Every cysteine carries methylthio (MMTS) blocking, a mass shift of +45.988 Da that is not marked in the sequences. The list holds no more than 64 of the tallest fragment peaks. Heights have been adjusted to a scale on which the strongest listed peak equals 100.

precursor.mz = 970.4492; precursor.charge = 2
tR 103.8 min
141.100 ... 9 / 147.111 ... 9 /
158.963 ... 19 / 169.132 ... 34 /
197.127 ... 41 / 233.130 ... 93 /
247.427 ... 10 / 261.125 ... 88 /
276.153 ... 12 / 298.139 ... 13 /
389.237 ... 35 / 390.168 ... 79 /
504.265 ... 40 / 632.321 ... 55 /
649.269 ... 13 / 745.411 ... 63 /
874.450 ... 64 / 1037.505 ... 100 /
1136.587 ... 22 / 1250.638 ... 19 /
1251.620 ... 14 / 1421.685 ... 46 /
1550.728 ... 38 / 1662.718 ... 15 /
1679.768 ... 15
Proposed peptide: M[+15.9949]LEEGNNVYEIQDLEK
Confidence: near certain, 99%
Formula: C82H130N20O32S
Precursor error: -2.2 ppm
Share of listed intensity explained: 85%
Bonds covered: 12 of 15
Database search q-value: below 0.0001
Protein: Purine-cytosine permease FCY2 (FCY2, P17064)
Residues: 1-16
Organism: Saccharomyces cerevisiae
Order not shown by the fragments: M1-L2, G5-N7
Annotation: 147.111 [y1] | 197.127 [b2-64] | 233.130 [a2] | 261.125 [b2] | 276.153 [y2] | 389.237 [y3] | 390.168 [b3] | 504.265 [y4] | 632.321 [y5] | 745.411 [y6] | 874.450 [y7] | 1037.505 [y8] | 1136.587 [y9] | 1421.685 [y12] | 1550.728 [y13] | 1679.768 [y14]

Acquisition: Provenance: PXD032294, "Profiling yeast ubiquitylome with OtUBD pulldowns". Organism of origin: Saccharomyces cerevisiae. Conditions of this sample: material: whole cell lysate, affinity pulldown eluate; medium: YPD; time: mid-exponential phase. The peptides result from digestion with trypsin. The spectra were recorded on Q Exactive.